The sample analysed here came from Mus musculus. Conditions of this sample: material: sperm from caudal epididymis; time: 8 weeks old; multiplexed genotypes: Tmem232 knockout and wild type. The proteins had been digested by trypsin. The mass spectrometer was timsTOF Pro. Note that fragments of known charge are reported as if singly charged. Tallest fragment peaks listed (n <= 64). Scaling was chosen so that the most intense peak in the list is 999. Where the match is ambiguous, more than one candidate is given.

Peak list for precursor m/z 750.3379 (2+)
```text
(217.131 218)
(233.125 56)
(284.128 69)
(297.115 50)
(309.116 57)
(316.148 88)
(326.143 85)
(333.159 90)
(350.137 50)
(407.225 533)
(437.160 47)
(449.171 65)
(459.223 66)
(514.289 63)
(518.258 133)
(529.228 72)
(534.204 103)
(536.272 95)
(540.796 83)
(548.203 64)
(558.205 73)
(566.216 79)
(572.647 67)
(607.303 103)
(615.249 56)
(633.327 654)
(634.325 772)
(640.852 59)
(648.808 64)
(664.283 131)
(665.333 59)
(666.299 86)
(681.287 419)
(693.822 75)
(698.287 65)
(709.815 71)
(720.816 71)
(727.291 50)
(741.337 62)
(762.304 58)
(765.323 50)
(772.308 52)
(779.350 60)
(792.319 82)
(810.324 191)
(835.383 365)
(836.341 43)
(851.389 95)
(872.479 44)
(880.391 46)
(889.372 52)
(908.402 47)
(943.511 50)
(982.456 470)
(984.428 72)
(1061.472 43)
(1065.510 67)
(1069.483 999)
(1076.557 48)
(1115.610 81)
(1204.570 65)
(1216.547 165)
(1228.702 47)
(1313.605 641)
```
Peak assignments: 284.128 [b3]; 350.137 [internal FSD]; 407.225 [y3]; 518.258 [y4-H2O]; 536.272 [y4]; 633.327 [y5]; 681.287 [internal PFSFSD]; 741.337 [precursor-H2O 2+]; 835.383 [y7]; 982.456 [y8]; 1069.483 [y9]; 1216.547 [y10]; 1313.605 [y11]
Sequence: DAPFSFSDPEPYK
Reliability: 99%
Other contenders: none found
Theoretical neutral mass: 1498.6616 Da; Error: -0.3 ppm; Cleavages seen: 8 of 12; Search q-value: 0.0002; Protein's organism: Mus musculus; Neutral mass: 1498.661 Da; Order taken from the database: D1-A2, S7-D8, P11-K13